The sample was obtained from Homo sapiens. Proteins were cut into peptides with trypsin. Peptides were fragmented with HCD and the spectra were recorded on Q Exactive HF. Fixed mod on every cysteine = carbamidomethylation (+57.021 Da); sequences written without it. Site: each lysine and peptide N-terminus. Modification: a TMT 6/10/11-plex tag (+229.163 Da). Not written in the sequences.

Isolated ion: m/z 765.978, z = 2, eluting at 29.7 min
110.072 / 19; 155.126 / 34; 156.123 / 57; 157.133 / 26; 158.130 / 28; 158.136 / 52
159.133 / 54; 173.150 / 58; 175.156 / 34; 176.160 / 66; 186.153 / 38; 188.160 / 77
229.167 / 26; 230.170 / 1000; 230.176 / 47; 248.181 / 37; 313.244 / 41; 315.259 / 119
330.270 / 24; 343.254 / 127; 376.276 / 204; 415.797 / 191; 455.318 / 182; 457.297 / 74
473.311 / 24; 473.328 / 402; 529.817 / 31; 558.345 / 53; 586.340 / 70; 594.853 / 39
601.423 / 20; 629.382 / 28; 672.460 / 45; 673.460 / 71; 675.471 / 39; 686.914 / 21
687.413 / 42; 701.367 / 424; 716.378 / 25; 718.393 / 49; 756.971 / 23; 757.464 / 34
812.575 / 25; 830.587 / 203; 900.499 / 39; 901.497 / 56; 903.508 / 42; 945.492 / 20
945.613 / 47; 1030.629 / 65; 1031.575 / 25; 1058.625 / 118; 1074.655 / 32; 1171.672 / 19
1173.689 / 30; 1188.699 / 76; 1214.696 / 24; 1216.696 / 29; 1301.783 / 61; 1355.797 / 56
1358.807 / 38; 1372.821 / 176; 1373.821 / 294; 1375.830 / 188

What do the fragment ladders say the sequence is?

Precursor m/z 765.978 at 2+ works out to 1529.941 Da neutral mass.

y ions read from the C-terminal end; the starting point is water plus a proton (19.018):
y1 376.276: +357.258 = K(+229.16)
y2 473.328: +97.052 = P
y3 830.587: +357.259 = K(+229.16)
y4 945.613: +115.026 = D
y5 1074.655: +129.042 = E
y6 1188.699: +114.044 = N
Subtract the last y ion from the whole peptide (MH+): 342.25 = L/I with the terminal +229.16

b-ion ladder, read starting at the N-terminus, from a single proton (1.007):
b1 343.254: +342.247 = L/I with the terminal +229.16
b2 457.297: +114.043 = N
b3 586.340: +129.043 = E
b4 701.367: +115.027 = D
b5 1058.625: +357.258 = K(+229.16)
MH+ - H2O - last b ion: 454.31 = a gap that could be K(+229.16) + P

matched_peptide = LNEDKPK; calculated_mass = 1529.939 Da. Caveat: nothing in these steps tells L from I.

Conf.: 0.99
Ion assignments: 230.170 = intact tag, 315.259 = a1, 343.254 = b1, 376.276 = y1, 455.318 = y2-18, 457.297 = b2, 473.311 = y4^2, 473.328 = y2, 529.817 = b5^2, 558.345 = a3, 586.340 = b3, 594.853 = y6^2, 701.367 = b4, 716.378 = internal NEDK, 756.971 = p-18^2, 757.464 = p-17^2, 812.575 = y3-18, 830.587 = y3, 945.613 = y4, 1030.629 = a5, 1058.625 = b5, 1074.655 = y5, 1171.672 = y6-17, 1188.699 = y6